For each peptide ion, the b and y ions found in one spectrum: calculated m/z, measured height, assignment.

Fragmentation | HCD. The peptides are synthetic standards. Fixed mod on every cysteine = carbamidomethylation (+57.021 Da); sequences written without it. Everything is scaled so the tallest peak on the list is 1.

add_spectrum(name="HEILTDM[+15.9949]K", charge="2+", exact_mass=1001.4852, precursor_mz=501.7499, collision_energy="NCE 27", peaks=[(147.113,0.17,"y1"),(267.109,0.90,"b2"),(294.148,1.00,"y2"),(312.157,0.02,"y5++"),(380.193,0.27,"b3"),(409.175,0.07,"y3"),(493.277,0.18,"b4"),(510.223,0.14,"y4"),(594.325,0.07,"b5"),(623.307,0.21,"y5"),(709.352,0.96,"b6"),(736.391,0.54,"y6"),(856.387,0.10,"b7"),(865.434,0.37,"y7")])

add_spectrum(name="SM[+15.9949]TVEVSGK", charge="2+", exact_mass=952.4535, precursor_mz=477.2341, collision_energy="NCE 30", peaks=[(147.113,0.17,"y1"),(204.134,0.15,"y2"),(235.075,0.43,"b2"),(291.166,0.36,"y3"),(336.122,0.10,"b3"),(390.235,0.25,"y4"),(519.277,0.41,"y5"),(618.346,0.42,"y6"),(719.393,1.00,"y7")])

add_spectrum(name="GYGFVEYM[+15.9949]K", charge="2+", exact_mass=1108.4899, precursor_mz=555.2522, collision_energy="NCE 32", peaks=[(147.113,0.20,"y1"),(221.092,0.73,"b2"),(278.114,0.61,"b3"),(294.148,0.37,"y2"),(343.165,0.04,"y5++"),(416.699,0.03,"y6++"),(425.182,0.06,"b4"),(457.212,0.47,"y3"),(524.250,0.01,"b5"),(526.742,0.01,"y8++"),(586.254,0.56,"y4"),(653.293,0.01,"b6"),(685.323,0.76,"y5"),(832.391,0.21,"y6"),(889.412,1.00,"y7")])

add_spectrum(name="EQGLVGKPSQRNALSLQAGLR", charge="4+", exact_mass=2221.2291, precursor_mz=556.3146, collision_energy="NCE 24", peaks=[(175.119,0.04,"y1"),(208.634,0.04,"y4++"),(258.108,0.09,"b2"),(272.664,0.08,"y5++"),(288.203,0.03,"y2"),(315.130,0.02,"b3"),(329.206,0.07,"y6++"),(345.224,0.33,"y3"),(416.262,0.72,"y4"),(428.214,0.02,"b4"),(504.286,0.07,"y14+++"),(544.320,0.61,"y5"),(560.313,0.08,"b16+++"),(565.992,0.32,"y16+++"),(599.015,0.40,"y17+++"),(602.999,0.02,"b17+++"),(636.709,0.05,"y18+++"),(655.717,1.00,"y19+++"),(657.404,0.07,"y6"),(698.403,0.05,"y20+++"),(707.400,0.01,"y13++"),(739.907,0.01,"b14++"),(744.436,0.14,"y7"),(755.926,0.34,"y14++"),(783.423,0.10,"b15++"),(839.965,0.06,"b16++"),(848.484,0.04,"y16++"),(898.018,0.01,"y17++")])

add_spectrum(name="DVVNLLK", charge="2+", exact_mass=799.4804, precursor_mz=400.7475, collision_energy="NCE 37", peaks=[(147.113,0.75,"y1"),(215.103,0.49,"b2"),(260.197,1.00,"y2"),(314.171,0.05,"b3"),(343.234,0.01,"y6++"),(373.281,0.37,"y3"),(428.214,0.02,"b4"),(487.324,0.37,"y4"),(541.298,0.01,"b5"),(586.392,0.51,"y5"),(685.461,0.01,"y6")])

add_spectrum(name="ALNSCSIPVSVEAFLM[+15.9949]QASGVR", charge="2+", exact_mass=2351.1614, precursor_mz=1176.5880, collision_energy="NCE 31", peaks=[(175.119,0.10,"y1"),(185.128,0.08,"b2"),(299.171,0.10,"b3"),(386.203,0.15,"b4"),(418.241,0.08,"y4"),(489.278,0.06,"y5"),(546.234,0.02,"b5"),(617.337,0.07,"y6"),(633.266,0.08,"b6"),(746.350,0.02,"b7"),(764.372,0.06,"y7"),(877.456,0.09,"y8"),(1024.524,0.08,"y9"),(1095.562,0.09,"y10"),(1224.604,0.14,"y11"),(1323.673,0.07,"y12"),(1410.705,0.19,"y13"),(1606.826,1.00,"y15"),(1806.942,0.03,"y17")])

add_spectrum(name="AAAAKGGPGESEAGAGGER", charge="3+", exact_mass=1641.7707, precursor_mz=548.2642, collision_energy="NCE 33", peaks=[(143.081,0.33,"b2"),(175.119,0.12,"y1"),(214.119,0.13,"b3"),(285.156,0.06,"b4"),(418.204,0.36,"y4"),(489.242,0.26,"y5"),(546.263,1.00,"y6"),(549.265,0.21,"b13++"),(613.294,0.07,"b15++"),(617.300,0.67,"y7"),(679.818,0.06,"y15++"),(734.837,0.12,"b18++"),(746.343,0.11,"y8"),(750.856,0.27,"y17++"),(810.410,0.19,"b10"),(833.375,0.14,"y9"),(897.442,0.09,"b11"),(1026.485,0.08,"b12"),(1230.535,0.07,"y14")])

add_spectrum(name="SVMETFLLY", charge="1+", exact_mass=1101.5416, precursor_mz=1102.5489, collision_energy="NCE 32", peaks=[(187.108,0.57,"b2"),(295.165,0.54,"y2"),(318.148,0.76,"b3"),(447.191,0.54,"b4"),(548.238,1.00,"b5"),(808.391,0.58,"b7")])